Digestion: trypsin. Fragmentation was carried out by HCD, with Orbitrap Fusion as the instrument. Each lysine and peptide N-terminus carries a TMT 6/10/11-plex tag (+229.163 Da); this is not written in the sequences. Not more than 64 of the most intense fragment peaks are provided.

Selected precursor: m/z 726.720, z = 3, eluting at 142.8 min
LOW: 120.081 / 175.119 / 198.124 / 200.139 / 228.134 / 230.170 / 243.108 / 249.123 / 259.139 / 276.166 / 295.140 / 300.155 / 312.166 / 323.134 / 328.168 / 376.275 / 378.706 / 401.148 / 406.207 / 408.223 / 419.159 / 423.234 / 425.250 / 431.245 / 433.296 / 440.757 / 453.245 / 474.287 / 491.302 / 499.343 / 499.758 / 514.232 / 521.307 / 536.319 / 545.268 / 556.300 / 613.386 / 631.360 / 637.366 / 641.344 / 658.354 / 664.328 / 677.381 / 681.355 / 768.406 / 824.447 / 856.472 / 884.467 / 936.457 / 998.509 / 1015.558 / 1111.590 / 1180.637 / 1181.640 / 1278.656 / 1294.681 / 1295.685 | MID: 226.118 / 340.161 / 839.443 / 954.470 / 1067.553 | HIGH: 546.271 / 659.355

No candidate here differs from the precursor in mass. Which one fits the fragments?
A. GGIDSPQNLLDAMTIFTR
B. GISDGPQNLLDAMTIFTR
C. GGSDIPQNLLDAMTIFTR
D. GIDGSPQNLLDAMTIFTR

C. Match counts for b and y ions: 15 for A, 15 for B, 17 for C and 15 for D.

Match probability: 0.99
Peaks accounted for: 120.081 is immonium F, 175.119 is y(1), 198.124 is int(PQ-CO), 200.139 is int(NL-CO), 226.118 is int(PQ), 228.134 is int(NL), 230.170 is intact tag, 243.108 is int(QN), 249.123 is int(FT), 259.139 is y(2)-NH3, 276.166 is y(2), 300.155 is int(LDA), 340.161 is int(PQN), 406.207 is y(3)-NH3, 419.159 is int(DAMT), 423.234 is y(3), 431.245 is b(3), 453.245 is int(IPQN), 536.319 is y(4), 546.271 is b(4), 631.360 is a(5), 637.366 is y(5), 641.344 is b(5)-H2O, 659.355 is b(5), 681.355 is int(PQNLLD), 768.406 is y(6), 839.443 is y(7), 856.472 is a(7), 884.467 is b(7), 936.457 is y(8)-H2O, 954.470 is y(8), 998.509 is b(8), 1067.553 is y(9), 1111.590 is b(9), 1180.637 is y(10), 1181.640 is y(10) isotope, 1294.681 is y(11), 1295.685 is y(11) isotope